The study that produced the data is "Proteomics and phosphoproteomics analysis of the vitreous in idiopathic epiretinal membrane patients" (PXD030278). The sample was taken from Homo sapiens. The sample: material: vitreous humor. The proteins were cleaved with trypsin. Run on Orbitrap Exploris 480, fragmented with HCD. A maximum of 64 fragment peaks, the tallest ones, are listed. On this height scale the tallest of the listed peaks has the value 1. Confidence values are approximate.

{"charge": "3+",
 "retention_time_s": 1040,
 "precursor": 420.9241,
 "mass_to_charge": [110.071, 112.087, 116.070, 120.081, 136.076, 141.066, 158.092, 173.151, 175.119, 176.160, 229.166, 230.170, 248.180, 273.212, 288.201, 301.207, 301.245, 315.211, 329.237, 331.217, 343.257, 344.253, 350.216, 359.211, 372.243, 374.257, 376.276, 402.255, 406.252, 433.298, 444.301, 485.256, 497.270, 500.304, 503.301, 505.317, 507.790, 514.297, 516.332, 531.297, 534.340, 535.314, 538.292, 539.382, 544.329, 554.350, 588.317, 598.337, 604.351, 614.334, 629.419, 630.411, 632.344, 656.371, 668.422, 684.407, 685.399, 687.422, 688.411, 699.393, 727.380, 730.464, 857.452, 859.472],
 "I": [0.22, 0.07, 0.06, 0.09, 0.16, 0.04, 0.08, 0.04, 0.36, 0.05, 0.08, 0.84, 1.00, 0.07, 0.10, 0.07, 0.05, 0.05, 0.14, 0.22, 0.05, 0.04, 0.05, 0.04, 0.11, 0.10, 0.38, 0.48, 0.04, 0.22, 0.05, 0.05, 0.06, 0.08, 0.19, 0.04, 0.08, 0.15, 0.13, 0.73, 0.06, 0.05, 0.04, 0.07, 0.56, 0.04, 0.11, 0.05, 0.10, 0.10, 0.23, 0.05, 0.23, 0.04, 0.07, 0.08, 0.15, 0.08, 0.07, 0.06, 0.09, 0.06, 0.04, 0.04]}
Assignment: (tmt)-TAETIT(-h2o)GK(tmt), 0.90
Chemical formula: C50[13C]8H99N11[15N]2O17 | Calculated mass: 1259.7491 Da | Precursor mass error: +1.1 ppm | Intensity explained: 44% | Cleavages seen: 7 of 7 | Taxon: Homo sapiens | Measured neutral mass: 1259.750 Da
Annotation: 230.170 tag ion | 531.297 b3 | 402.255 b2 | 376.276 y1 | 629.419 y4 | 632.344 b4 | 433.298 y2 | 331.217 b1 | 503.301 a3 | 516.332 y3 | 614.334 b4-H2O | 374.257 a2 | 604.351 a4 | 730.464 y5 | 315.211 y4²⁺